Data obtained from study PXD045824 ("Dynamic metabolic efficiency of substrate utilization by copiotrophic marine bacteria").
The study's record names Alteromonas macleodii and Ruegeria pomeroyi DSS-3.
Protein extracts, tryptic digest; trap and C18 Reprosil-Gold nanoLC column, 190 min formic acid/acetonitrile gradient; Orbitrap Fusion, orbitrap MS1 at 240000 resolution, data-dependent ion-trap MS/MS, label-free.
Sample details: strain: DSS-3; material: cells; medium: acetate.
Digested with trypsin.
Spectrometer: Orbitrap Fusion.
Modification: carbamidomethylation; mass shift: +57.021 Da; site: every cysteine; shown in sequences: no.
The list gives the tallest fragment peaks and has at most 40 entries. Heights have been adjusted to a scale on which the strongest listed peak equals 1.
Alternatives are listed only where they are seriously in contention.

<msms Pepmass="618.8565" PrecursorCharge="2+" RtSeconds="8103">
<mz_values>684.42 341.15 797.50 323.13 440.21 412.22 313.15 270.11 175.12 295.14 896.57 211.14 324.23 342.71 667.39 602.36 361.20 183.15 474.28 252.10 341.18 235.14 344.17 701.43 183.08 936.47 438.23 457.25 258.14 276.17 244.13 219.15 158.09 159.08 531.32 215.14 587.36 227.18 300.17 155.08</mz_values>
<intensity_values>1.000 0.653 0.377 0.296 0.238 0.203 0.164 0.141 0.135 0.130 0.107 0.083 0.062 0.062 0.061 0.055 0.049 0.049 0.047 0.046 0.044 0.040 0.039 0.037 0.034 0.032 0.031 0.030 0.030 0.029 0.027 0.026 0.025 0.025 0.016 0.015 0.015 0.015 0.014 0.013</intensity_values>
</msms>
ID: [Gln->pyro-Glu]-QASAVIPLLWR (high, 99%)
Mods: cyclisation to pyroglutamate on the N-terminus
Formula: C59H93N15O14
Calculated mass: 1235.7026 Da
Error: -3.4 ppm
Cleavages seen: 9 of 10
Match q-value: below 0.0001
Organism: Ruegeria pomeroyi
Measured neutral mass: 1235.698 Da
Order not shown by the fragments: Q1-A2
Ions assigned: {"a2": 155.08, "y1-NH3": 158.09, "int. AS": 159.08, "y1": 175.12, "b2": 183.08, "int. IP-CO": 183.15, "int. IP": 211.14, "int. LL": 227.18, "b3-H2O": 252.10, "int. SAV": 258.14, "b3": 270.11, "int. LW": 300.17, "a4": 313.15, "b4-H2O": 323.13, "int. IPL": 324.23, "b4": 341.15, "y5 2+": 342.71, "y2-NH3": 344.17, "y2": 361.20, "a5": 412.22, "b5": 440.21, "y3-NH3": 457.25, "y3": 474.28, "y4": 587.36, "y5-NH3": 667.39, "y5": 684.42, "y6": 797.50, "y7": 896.57}